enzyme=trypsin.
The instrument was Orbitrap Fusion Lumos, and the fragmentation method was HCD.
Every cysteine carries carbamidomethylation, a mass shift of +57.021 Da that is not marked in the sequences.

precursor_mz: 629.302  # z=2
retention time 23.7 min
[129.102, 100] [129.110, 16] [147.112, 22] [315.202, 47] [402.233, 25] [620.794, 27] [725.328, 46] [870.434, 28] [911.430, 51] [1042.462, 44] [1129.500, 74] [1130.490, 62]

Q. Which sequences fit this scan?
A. KSMSVYCSPAK (0.99)

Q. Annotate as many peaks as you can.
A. 129.10 (y1-H2O) | 1129.50 (y10) | 911.43 (y8) | 315.20 (y3) | 725.33 (y6) | 1042.46 (y9) | 620.79 (precursor-NH3++) | 402.23 (y4) | 147.11 (y1)

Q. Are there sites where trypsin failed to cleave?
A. Yes, 1; the enzyme did not cut after K1.